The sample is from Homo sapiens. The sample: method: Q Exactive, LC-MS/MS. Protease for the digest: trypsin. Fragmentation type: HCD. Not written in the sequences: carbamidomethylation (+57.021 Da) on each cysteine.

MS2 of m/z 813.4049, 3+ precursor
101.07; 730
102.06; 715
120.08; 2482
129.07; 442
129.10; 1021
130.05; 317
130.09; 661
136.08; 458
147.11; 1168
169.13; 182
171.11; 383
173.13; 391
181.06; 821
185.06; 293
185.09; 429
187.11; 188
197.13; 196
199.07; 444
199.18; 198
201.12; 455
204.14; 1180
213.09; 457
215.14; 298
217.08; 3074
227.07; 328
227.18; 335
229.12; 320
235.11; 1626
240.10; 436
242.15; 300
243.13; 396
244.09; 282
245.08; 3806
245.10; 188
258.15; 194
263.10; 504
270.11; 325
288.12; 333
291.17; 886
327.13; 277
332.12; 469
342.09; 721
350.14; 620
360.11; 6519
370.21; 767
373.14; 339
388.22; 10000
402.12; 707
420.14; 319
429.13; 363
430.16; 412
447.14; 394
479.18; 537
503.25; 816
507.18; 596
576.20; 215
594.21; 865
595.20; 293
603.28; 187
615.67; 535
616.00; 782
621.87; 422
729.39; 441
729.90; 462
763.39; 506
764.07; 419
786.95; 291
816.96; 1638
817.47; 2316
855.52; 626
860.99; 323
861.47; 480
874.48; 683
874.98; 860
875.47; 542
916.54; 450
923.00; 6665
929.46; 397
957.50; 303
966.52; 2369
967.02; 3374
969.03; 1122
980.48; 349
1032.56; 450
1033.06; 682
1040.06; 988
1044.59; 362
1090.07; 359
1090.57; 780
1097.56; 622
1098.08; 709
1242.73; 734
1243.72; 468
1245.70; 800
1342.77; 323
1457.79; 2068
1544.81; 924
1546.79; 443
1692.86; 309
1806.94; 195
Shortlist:
1. DEDFSPDGGYIPRILFLDPSGK 0.99
Modified residues: none
Calculated monoisotopic mass: 2437.1802 Da
Matched intensity: 71%
From protein: Thioredoxin domain-containing protein 12 (TXNDC12, O95881)
Protein positions: 102-123
Taxon: Homo sapiens
Precursor neutral mass: 2437.193 Da
Order not shown by the fragments: D1-E2, G8-I11, P12-L17
Peak annotations:
102.06  imm(E)
120.08  imm(F)
129.10  y1-H2O
130.09  y1-NH3
136.08  imm(Y)
147.11  y1
185.09  internal SP
187.11  y2-NH3
199.18  internal IL-CO
201.12  internal LD-CO
204.14  y2
213.09  internal PD
217.08  a2
227.07  b2-H2O
227.18  internal IL
229.12  internal LD
235.11  internal FS
245.08  b2
263.10  internal DF
270.11  internal PDG
291.17  y3
327.13  internal PDGG
332.12  internal DFS-H2O
342.09  b3-H2O
350.14  internal DFS
360.11  b3
370.21  y4-H2O
388.22  y4
479.18  a4
503.25  y5
507.18  b4
576.20  b5-H2O
594.21  b5
603.28  internal PDGGYI
621.87  y11(2+)
816.96  y15(2+)
817.47  y15(2+) M+1
874.48  y16(2+)
874.98  y16(2+) M+1
923.00  y17(2+)
966.52  y18(2+)
967.02  y18(2+) M+1
1040.06  y19(2+)
1097.56  y20(2+)
1242.73  y11